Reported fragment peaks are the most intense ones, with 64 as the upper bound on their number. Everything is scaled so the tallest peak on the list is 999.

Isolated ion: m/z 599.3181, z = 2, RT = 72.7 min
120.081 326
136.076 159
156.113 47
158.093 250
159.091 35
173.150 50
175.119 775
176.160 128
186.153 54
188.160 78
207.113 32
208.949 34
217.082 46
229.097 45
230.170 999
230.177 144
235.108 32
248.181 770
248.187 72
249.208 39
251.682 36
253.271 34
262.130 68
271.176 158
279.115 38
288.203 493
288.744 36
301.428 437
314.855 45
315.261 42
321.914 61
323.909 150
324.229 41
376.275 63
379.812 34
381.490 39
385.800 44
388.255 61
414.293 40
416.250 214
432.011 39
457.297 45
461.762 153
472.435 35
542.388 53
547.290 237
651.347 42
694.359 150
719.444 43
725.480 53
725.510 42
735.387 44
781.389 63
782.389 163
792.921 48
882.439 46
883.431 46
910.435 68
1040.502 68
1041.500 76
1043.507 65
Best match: [TMT6plex]-WMFSEIR, confident, 99%
Chemical formula: C53[13C]4H85N12[15N]O13S | Calculated mass: 1196.6215 Da | Error: +0.1 ppm | Share of listed intensity explained: 52% | Bonds covered: 6 of 6 | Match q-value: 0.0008 | Protein match: Neurobeachin (Nbea, Q9EPN1) | Protein positions: 2197-2203 | Protein's organism: Mus musculus | Measured neutral mass: 1196.622 Da
Assigned peaks:
120.081,imm F
158.093,y1-NH3+
159.091,imm W
175.119,y1+
230.170,cleaved tag
271.176,y2-NH3+
288.203,y2+
388.255,a1+
416.250,b1+
547.290,b2+
651.347,y5+
694.359,b3+
781.389,b4+
782.389,y6+
882.439,a5+
910.435,b5+

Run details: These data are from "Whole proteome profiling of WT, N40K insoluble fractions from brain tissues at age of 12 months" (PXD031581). The sample comes from Mus musculus. The sample: run type: fraction series; material: hippocampus; time: 12 months of age; extract: RIPA-insoluble fraction (8 M urea, 2% SDS); tmt mix: wild type and N40K transgenic; fraction: 32. Protease used: trypsin. How were the spectra acquired? On Q Exactive HF, using HCD.